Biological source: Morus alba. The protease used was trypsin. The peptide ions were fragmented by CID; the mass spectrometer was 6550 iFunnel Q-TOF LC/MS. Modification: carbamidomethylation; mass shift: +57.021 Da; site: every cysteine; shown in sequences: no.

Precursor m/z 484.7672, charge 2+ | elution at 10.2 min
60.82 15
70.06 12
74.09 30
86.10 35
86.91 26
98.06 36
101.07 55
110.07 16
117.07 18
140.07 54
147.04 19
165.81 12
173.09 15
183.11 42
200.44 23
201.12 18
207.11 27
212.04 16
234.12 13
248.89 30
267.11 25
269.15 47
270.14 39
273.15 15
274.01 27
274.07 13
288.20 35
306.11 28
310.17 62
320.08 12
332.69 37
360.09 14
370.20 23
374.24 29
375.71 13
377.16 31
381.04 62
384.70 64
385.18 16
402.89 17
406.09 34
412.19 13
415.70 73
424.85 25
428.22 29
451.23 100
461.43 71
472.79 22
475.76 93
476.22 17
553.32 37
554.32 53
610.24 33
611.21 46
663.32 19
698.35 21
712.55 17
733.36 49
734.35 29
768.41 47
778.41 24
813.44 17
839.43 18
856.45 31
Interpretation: LSSQHQIR - 95%
Matched intensity: 25% | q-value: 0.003 | Protein match: Luminal-binding protein 5 (L484_007819, W9RWI9) | Residues: 306-313 | Precursor neutral mass: 967.520 Da | Cleavage: one end was not made by the enzyme
Identified fragments: 86.10 (immonium L/I), 101.07 (immonium Q), 110.07 (immonium H), 201.12 (b2), 270.14 (b3-H2O), 288.20 (y2), 375.71 (y6-H2O^2+), 384.70 (y6^2+), 428.22 (y7^2+), 475.76 (precursor-H2O^2+), 553.32 (y4), 663.32 (b6-H2O), 768.41 (y6)